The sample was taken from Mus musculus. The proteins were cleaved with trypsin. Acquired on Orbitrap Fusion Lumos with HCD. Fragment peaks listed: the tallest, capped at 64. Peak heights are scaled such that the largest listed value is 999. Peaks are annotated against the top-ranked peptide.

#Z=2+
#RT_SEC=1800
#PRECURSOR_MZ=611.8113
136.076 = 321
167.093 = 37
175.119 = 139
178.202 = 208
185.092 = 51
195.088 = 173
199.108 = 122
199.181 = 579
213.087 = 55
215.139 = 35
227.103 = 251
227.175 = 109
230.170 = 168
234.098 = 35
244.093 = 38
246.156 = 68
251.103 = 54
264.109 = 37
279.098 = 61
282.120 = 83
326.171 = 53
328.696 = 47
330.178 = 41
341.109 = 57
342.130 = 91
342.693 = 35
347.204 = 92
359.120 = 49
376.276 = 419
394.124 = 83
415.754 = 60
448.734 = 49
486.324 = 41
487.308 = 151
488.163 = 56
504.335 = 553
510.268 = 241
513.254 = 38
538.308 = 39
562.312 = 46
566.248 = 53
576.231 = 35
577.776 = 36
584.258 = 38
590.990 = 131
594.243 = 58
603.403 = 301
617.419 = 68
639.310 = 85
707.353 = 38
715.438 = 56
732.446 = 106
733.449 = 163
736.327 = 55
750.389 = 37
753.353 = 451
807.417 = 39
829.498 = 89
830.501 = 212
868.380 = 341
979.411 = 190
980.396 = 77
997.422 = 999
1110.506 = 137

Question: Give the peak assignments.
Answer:
y1 376.276
y2 504.335
y3 603.403
y4 732.446
y5 829.498
b2 279.098
b3 394.124
y2-H2O 486.324
y2-NH3 487.308
a2 251.103
int. PEV 326.171
int. DPE 342.130
immonium Y 136.076
tag ion 230.170

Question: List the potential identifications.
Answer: YDDPEVQK[+229.1629] 0.99

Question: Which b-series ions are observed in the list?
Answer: b2 and b3.

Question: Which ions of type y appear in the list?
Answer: y1, y2, y3, y4 and y5.

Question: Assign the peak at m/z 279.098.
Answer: The identity of the m/z 279.098 peak is b2: the first 2 residues (YD), charge 1+.

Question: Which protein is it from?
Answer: Stress-70 protein, mitochondrial (Hspa9, P38647), residues 128 to 135.